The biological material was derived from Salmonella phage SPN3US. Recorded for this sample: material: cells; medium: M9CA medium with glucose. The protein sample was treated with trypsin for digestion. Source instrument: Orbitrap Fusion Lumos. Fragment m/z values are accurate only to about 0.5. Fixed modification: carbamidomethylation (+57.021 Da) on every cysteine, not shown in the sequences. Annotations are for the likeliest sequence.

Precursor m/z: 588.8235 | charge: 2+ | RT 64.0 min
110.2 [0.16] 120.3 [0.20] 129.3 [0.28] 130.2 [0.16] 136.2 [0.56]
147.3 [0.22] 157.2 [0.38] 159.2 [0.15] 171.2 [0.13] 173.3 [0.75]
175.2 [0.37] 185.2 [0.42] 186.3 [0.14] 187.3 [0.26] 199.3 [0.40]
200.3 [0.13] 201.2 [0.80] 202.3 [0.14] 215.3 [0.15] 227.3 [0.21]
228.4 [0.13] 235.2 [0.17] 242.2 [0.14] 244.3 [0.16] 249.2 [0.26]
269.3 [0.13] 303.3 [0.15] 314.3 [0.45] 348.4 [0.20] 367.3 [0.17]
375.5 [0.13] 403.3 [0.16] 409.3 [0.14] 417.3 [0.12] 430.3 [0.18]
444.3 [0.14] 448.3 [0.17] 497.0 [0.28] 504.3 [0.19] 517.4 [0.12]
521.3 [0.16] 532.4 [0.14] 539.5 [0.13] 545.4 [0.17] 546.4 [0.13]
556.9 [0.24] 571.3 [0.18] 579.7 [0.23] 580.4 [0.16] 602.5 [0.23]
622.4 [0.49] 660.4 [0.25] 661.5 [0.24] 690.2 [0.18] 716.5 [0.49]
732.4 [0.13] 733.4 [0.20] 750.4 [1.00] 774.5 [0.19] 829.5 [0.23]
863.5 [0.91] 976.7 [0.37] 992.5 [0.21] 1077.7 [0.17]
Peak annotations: 157.2 y1-H2O, 173.3 a2, 175.2 y1, 201.2 b2, 303.3 y2, 314.3 b3, 409.3 b4-H2O, 504.3 y3-NH3, 521.3 y3, 545.4 y8²⁺, 579.7 prec-H2O²⁺, 622.4 y4, 732.4 y5-H2O, 733.4 y5-NH3, 750.4 y5, 863.5 y6, 976.7 y7
Peptide call: SLIIQTW(diox)QR, 0.90
Modifications: dioxidation on W7
Elemental formula: C52H85N15O16
Monoisotopic mass: 1175.6299 Da
Measured neutral mass: 1175.632 Da
Order taken from the database: none